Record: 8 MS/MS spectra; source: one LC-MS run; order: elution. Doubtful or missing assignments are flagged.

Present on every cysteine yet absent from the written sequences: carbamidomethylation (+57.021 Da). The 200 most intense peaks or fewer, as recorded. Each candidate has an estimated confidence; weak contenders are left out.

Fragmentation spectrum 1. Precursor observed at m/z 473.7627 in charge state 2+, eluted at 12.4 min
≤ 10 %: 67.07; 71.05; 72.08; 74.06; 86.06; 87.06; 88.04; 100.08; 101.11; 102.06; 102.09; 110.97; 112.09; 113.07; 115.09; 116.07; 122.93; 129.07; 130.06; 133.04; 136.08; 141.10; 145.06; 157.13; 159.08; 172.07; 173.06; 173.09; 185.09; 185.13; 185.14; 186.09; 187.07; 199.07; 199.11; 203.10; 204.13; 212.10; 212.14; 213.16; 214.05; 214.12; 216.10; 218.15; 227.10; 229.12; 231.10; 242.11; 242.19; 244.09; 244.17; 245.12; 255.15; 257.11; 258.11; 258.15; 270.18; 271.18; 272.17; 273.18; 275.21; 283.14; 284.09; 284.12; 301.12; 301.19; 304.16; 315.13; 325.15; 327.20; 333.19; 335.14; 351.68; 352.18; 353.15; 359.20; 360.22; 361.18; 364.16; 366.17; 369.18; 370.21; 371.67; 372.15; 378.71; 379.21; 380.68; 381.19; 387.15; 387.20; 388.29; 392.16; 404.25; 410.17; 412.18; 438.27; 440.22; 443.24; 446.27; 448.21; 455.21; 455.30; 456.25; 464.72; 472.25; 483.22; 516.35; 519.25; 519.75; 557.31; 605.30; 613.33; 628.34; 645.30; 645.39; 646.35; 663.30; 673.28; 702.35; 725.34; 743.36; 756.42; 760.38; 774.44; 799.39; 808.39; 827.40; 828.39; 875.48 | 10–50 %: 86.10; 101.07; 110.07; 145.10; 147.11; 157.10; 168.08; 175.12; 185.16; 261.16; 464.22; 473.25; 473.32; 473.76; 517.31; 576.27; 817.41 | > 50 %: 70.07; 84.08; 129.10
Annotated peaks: 175.12 [y1], 333.19 [y3], 446.27 [y4], 517.31 [y5], 646.35 [y6], 817.41 [y8], 613.33 [b6], 245.12 [y2-NH3], 628.34 [y6-H2O], 743.36 [y7-NH3], 283.14 [b3-NH3], 412.18 [b4-NH3], 483.22 [b5-NH3], 242.11 [b5-NH3++], 101.11 [a1], 272.17 [a3], 84.08 [immonium K-NH3], 86.10 [immonium L/I], 87.06 [immonium N], 102.06 [immonium E], 112.09 [immonium R-NH3]
Suggested sequence: KGNEAIASR selected as M+1
Estimated probability: 0.99
Protein match: Golgi membrane protein 1 (GOLM1, A0A8P0N4I4)

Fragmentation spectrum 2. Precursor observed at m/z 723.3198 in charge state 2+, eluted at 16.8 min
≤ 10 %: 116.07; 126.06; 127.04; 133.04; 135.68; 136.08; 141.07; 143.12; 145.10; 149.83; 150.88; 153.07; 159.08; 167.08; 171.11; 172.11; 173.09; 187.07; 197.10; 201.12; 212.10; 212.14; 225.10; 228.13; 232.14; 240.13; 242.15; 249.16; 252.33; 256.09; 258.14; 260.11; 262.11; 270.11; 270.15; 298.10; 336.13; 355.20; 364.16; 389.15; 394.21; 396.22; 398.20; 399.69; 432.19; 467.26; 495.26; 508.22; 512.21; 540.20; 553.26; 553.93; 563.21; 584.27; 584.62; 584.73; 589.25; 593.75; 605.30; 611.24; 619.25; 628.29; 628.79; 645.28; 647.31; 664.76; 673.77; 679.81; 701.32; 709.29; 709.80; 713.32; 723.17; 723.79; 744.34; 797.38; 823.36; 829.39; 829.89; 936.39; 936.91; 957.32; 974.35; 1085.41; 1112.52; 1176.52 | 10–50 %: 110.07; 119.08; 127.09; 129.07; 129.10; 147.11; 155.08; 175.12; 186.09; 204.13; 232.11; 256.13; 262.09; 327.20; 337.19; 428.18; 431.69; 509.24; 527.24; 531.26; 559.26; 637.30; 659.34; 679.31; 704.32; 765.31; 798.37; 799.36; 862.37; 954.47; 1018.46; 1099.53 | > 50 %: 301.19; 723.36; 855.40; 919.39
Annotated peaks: 175.12 [y1], 508.22 [y4], 765.31 [y7], 862.37 [y8], 431.69 [y8++], 919.39 [y9], 1018.46 [y10], 1176.52 [y12], 637.30 [y13++], 270.11 [b3], 428.18 [b5], 527.24 [b6], 584.27 [b7], 701.32 [y7-CH4SO], 798.37 [y8-CH4SO], 399.69 [y8-CH4SO++], 855.40 [y9-CH4SO], 954.47 [y10-CH4SO], 605.30 [y13-CH4SO++], 628.29 [y13-H2O++], 509.24 [b6-H2O], 432.19 [y8++ isotope], 628.79 [y13-H2O++ isotope]
Suggested sequence: GDPGTVGPP(ox)GSM(ox)GER
Estimated probability: 0.55

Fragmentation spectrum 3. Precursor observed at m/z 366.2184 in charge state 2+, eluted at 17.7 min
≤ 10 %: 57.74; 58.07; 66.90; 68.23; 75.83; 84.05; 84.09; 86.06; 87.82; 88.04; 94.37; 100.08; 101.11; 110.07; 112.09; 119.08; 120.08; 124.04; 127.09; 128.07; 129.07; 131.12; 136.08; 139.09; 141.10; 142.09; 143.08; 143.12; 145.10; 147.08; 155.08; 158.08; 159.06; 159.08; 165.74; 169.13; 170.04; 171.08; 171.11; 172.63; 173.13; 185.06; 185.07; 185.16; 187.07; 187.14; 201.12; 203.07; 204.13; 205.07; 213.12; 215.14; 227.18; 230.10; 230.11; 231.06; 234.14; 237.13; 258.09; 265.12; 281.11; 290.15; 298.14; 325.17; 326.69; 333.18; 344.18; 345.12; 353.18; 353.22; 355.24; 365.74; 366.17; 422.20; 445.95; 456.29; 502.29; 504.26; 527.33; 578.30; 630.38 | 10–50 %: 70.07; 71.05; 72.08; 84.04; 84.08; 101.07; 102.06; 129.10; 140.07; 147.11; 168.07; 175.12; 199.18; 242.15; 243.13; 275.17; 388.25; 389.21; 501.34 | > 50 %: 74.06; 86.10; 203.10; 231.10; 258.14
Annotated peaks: 147.11 [y1], 204.13 [y2], 388.25 [y4], 501.34 [y5], 630.38 [y6], 231.10 [b2], 344.18 [b3], 129.10 [y1-H2O], 74.06 [a1], 203.10 [a2], 242.15 [internal ALG], 355.24 [internal LALG], 84.04 [immonium E-H2O], 84.08 [immonium K-NH3], 86.10 [immonium L/I], 101.11 [immonium K], 102.06 [immonium E]
Suggested sequence: TELALGK
Estimated probability: 0.35

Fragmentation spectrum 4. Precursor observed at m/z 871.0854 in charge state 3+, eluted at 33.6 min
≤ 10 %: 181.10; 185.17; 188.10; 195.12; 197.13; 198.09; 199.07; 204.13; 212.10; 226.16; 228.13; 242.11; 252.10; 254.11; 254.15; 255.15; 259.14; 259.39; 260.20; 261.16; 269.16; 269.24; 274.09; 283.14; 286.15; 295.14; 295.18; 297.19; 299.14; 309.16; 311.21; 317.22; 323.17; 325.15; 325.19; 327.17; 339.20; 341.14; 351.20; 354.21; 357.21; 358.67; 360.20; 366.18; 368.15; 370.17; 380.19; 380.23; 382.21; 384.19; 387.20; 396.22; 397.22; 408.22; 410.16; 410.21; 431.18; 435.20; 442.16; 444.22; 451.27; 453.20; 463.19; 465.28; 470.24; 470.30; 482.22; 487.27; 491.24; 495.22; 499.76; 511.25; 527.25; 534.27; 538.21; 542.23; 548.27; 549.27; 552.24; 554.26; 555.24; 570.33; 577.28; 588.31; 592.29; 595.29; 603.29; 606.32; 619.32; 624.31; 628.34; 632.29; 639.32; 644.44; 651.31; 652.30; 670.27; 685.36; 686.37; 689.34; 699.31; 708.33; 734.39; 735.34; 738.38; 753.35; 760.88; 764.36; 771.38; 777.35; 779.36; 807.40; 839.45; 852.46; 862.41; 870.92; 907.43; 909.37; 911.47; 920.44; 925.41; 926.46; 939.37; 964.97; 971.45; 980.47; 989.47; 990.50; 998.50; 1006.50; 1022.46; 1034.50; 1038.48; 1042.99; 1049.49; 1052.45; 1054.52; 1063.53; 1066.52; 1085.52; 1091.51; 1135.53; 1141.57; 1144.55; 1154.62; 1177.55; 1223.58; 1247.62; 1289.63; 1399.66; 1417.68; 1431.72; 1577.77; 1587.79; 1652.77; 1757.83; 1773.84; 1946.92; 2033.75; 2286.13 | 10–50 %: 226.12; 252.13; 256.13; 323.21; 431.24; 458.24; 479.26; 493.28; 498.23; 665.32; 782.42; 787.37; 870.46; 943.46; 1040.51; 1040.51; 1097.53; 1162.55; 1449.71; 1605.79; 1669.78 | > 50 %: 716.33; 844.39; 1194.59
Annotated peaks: 360.20 [y3], 431.24 [y4], 603.29 [y6], 716.33 [y7], 358.67 [y7++], 787.37 [y8], 844.39 [y9], 943.46 [y10], 1040.51 [y11], 1097.53 [y12], 549.27 [y12++], 1194.59 [y13], 1449.71 [y16], 760.88 [y17++], 1577.77 [y18], 1946.92 [y22], 495.22 [b6], 552.24 [b7], 665.32 [b8], 1034.50 [b12], 1091.51 [b13], 1162.55 [b14], 1417.68 [b17], 286.15 [y2-NH3], 699.31 [y7-NH3], 639.32 [y14-H2O++], 964.97 [y22-H2O++], 252.10 [b3-H2O], 1399.66 [b17-H2O], 242.11 [a3], 1006.50 [a12], 197.13 [internal PV], 226.12 [internal GPA], 228.13 [internal VGA], 252.13 [internal PGP], 254.15 [internal GPV], 256.13 [internal PGT], 283.14 [internal GPAG], 299.14 [internal GAP(ox)G], 323.17 [internal PGPA], 325.19 [internal GLPG], 327.17 [internal APGT], 339.20 [internal PAGL], 351.20 [internal PGPV], 370.17 [internal PGSQ], 380.19 [internal PGPAG], 408.22 [internal PGPVG], 479.26 [internal PGPVGA], 493.28 [internal PGPAGL], 498.23 [internal PGSQGA]
Suggested sequence: GDPGPAGLPGSQGAPGTPGPVGAP(ox)GDAGQR
Estimated probability: 0.40

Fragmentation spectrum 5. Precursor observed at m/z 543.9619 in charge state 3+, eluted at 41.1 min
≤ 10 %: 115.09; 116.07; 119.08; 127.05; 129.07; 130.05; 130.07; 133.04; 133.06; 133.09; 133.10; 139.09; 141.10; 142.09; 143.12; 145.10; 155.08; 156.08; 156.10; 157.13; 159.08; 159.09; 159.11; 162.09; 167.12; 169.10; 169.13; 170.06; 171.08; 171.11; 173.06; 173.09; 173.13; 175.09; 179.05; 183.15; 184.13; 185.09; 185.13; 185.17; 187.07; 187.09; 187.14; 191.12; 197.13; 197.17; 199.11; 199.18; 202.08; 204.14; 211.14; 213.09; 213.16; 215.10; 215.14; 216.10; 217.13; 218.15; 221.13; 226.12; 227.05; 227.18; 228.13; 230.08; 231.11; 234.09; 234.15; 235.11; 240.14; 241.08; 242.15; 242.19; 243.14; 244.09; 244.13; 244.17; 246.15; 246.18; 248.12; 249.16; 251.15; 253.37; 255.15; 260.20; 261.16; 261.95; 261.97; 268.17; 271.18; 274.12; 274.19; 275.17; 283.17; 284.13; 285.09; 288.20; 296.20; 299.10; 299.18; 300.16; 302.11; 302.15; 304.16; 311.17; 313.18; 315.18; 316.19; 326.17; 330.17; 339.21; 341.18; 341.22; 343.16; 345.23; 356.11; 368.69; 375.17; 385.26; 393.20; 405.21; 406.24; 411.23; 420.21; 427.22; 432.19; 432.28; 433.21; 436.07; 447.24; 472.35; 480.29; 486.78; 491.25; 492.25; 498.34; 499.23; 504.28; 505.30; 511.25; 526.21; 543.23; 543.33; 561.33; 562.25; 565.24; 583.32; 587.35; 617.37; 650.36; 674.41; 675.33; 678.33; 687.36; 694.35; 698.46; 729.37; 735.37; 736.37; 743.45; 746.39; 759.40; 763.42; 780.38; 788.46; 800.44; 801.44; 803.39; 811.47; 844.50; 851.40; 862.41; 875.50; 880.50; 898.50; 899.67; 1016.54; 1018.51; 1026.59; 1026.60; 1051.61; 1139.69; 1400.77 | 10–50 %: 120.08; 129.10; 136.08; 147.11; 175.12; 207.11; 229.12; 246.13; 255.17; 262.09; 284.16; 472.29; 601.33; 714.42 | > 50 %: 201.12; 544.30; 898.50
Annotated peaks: 175.12 [y1], 288.20 [y2], 385.26 [y3], 472.29 [y4], 601.33 [y5], 714.42 [y6], 801.44 [y7], 898.50 [y8], 1026.59 [y9], 1139.69 [y10], 650.36 [y11++], 1400.77 [y12], 229.12 [b2], 330.17 [b3], 271.18 [y2-NH3], 228.13 [y4-NH3++], 583.32 [y5-H2O], 880.50 [y8-H2O], 505.30 [y9-NH3++], 561.33 [y10-H2O++], 201.12 [a2], 375.17 [internal ITC], 427.22 [internal PSIE], 133.04 [immonium C(cam)]
Suggested sequence: DITCLKPSIESPLR selected as M+1
Estimated probability: 0.99
Protein match: Matrix remodeling associated 5 (MXRA5, A0A8I3PQ72)

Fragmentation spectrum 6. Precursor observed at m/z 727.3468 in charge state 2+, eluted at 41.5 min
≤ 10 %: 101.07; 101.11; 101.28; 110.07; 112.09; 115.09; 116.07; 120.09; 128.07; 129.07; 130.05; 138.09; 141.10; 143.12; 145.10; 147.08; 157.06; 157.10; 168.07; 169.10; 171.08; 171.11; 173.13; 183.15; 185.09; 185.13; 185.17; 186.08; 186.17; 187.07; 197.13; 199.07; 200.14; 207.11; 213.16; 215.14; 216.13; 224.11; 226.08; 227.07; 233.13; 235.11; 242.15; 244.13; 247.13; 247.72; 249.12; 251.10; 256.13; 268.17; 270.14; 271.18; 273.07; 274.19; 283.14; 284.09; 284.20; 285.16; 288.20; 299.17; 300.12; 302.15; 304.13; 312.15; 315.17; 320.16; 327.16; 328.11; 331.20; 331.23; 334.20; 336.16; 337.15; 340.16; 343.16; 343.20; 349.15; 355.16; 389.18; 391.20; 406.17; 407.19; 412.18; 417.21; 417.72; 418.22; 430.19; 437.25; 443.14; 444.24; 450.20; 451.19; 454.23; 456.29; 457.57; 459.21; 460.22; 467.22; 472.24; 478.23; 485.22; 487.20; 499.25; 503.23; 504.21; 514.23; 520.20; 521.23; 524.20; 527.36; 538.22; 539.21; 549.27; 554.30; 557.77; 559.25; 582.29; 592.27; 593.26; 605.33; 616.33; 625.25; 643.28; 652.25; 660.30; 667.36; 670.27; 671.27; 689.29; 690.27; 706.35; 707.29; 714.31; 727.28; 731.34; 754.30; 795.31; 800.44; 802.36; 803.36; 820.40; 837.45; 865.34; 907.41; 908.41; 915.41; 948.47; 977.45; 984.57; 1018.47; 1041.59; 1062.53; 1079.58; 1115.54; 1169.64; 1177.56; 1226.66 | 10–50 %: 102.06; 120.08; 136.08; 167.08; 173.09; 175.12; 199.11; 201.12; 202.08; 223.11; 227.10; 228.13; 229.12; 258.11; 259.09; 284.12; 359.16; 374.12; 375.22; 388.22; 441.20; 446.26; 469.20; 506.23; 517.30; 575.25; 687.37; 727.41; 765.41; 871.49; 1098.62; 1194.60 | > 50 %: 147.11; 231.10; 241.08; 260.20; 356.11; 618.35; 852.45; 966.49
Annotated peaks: 147.11 [y1], 260.20 [y2], 375.22 [y3], 446.26 [y4], 618.35 [y6], 765.41 [y7], 852.45 [y8], 966.49 [y9], 1079.58 [y10], 1194.60 [y11], 259.09 [b2], 374.12 [b3], 487.20 [b4], 948.47 [y9-H2O], 241.08 [b2-H2O], 356.11 [b3-H2O], 469.20 [b4-H2O], 670.27 [b6-H2O], 102.06 [a1], 231.10 [a2], 459.21 [a4], 145.10 [internal TA-CO], 173.09 [internal TA], 187.07 [internal AD], 200.14 [internal LN-CO], 201.12 [internal DL-CO], 202.08 [internal NS], 207.11 [internal SF-CO], 228.13 [internal LN], 229.12 [internal DL], 235.11 [internal SF], 244.13 [internal TAA], 249.12 [internal FT], 258.11 [internal AAD], 302.15 [internal FTA-H2O], 315.17 [internal LNS], 320.16 [internal FTA], 336.16 [internal SFT], 343.16 [internal DLN], 349.15 [internal NSF], 359.16 [internal TAAD], 391.20 [internal FTAA], 407.19 [internal SFTA], 430.19 [internal DLNS], 450.20 [internal NSFT], 101.11 [immonium K], 120.08 [immonium F], 671.27 [b6-H2O isotope]
Suggested sequence: EEDLNSFTAADLK selected as M+1
Estimated probability: 0.99
Protein match: Leukotriene A(4) hydrolase (LTA4H, A0A8C0P7C5)

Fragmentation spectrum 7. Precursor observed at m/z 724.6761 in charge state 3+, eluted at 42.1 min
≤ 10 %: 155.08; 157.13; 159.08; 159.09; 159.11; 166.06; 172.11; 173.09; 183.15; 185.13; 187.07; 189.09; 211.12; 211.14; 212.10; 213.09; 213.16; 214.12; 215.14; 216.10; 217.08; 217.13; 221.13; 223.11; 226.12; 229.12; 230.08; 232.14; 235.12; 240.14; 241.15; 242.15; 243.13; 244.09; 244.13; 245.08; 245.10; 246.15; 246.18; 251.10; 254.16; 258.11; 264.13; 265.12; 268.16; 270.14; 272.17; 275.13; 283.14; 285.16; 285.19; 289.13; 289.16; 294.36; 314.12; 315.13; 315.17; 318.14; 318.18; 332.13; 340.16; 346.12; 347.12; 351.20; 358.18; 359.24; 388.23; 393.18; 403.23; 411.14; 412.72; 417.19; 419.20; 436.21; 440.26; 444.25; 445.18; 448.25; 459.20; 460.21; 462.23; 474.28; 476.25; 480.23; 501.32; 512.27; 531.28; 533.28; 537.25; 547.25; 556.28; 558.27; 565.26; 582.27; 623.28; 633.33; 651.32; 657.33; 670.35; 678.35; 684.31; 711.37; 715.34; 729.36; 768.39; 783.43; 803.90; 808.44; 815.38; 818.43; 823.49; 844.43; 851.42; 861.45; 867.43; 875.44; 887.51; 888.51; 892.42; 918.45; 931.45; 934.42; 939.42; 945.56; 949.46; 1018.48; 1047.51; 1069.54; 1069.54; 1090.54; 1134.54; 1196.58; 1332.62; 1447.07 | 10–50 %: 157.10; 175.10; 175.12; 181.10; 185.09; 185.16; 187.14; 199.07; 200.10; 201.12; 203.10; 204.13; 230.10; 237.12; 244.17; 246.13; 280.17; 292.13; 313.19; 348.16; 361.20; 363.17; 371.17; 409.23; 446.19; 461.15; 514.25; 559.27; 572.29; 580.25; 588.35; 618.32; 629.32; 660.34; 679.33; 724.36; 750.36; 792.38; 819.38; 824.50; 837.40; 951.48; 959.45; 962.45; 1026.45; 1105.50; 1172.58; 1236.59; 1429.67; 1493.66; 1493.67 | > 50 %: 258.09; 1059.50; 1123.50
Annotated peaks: 175.12 [y1], 409.23 [y3], 572.29 [y4], 629.32 [y5], 315.17 [y5++], 792.38 [y6], 939.42 [y7], 1026.45 [y8], 1123.50 [y9], 1236.59 [y10], 1493.67 [y12], 203.10 [b2], 565.26 [b5], 678.35 [b6], 962.45 [y8-CH4SO], 1059.50 [y9-CH4SO], 1105.50 [y9-H2O], 1332.62 [y11-CH4SO], 1429.67 [y12-CH4SO], 185.09 [b2-H2O], 348.16 [b3-H2O], 547.25 [b5-H2O], 660.34 [b6-H2O], 175.10 [a2], 313.19 [internal QAL], 314.12 [internal PSM(ox)-H2O], 332.13 [internal PSM(ox)], 363.17 [internal YQA], 371.17 [internal LPC], 393.18 [internal TYQ], 476.25 [internal YQAL]
Suggested sequence: TTYQALPCLPSM(ox)YGYPHR selected as M+1
Estimated probability: 0.99
Protein match: Coatomer subunit alpha (COPA, A0A8C0NMP0)

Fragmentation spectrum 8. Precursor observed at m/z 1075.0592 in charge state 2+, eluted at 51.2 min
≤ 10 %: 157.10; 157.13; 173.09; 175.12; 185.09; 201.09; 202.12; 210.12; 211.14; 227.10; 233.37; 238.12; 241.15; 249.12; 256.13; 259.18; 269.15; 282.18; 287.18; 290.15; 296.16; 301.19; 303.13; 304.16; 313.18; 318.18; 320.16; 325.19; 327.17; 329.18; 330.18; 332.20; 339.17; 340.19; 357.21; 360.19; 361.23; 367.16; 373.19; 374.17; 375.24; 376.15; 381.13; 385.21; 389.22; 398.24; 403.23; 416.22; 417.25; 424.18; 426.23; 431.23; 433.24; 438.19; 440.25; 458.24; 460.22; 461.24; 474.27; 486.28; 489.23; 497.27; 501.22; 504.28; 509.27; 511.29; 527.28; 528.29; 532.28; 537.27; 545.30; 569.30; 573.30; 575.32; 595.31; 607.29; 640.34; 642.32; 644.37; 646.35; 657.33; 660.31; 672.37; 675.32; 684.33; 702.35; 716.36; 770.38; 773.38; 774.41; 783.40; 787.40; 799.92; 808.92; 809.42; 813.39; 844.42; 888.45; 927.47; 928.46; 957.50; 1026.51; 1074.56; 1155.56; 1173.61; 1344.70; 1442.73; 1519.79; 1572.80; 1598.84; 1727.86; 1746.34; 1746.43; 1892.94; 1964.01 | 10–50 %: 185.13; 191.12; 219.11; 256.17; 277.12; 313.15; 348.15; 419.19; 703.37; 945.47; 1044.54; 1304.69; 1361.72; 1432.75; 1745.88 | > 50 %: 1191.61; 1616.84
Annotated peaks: 175.12 [y1], 304.16 [y2], 417.25 [y3], 474.27 [y4], 575.32 [y5], 646.35 [y6], 703.37 [y7], 774.41 [y8], 888.45 [y9], 945.47 [y10], 1044.54 [y11], 1191.61 [y12], 1304.69 [y13], 1361.72 [y14], 1432.75 [y15], 1519.79 [y16], 1616.84 [y17], 808.92 [y17++], 1745.88 [y18], 1892.94 [y19], 185.13 [b2], 256.17 [b3], 403.23 [b4], 532.28 [b5], 716.36 [b7], 787.40 [b8], 844.42 [b9], 957.50 [b10], 927.47 [y10-H2O], 928.46 [y10-NH3], 1173.61 [y12-H2O], 1344.70 [y14-NH3], 1598.84 [y17-H2O], 799.92 [y17-H2O++], 1727.86 [y18-H2O], 157.13 [a2], 375.24 [a4], 504.28 [a5], 1074.56 [precursor++], 157.10 [internal VG], 173.09 [internal AT], 185.09 [internal PS], 191.12 [internal AF-CO], 219.11 [internal AF], 227.10 [internal EP], 238.12 [internal PSA-H2O], 249.12 [internal FE-CO], 256.13 [internal PSA], 277.12 [internal FE], 313.15 [internal PSAG], 318.18 [internal GIF], 329.18 [internal SAGI], 332.20 [internal LAF], 348.15 [internal AFE], 374.17 [internal FEP], 389.22 [internal AGIF], 426.23 [internal PSAGI], 461.24 [internal LAFE], 573.30 [internal PSAGIF], 809.42 [y17++ isotope]
Suggested sequence: ALAFEPSAGIFVGNAGATGLER selected as M+1
Estimated probability: 0.99

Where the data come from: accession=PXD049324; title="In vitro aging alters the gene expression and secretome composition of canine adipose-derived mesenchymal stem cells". Origin (species): Canis lupus familiaris. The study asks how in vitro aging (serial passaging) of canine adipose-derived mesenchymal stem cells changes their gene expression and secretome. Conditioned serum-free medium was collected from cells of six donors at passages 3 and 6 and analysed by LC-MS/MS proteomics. 48 h serum-free DMEM conditioned medium; TCA/deoxycholate precipitation, DTT/IAA, trypsin digestion; EASY-nLC 1200 C18 2 h gradient; Q Exactive Plus DDA top-12. Experimental condition: strain: adipose-derived mesenchymal stem cells; material: secretome (conditioned culture medium); health: healthy donor; medium: serum-free DMEM low glucose, 48 h; extract: TCA/deoxycholate protein precipitation, trypsin digest. Proteolytic enzyme: trypsin. Note that the instrument was Q Exactive Plus.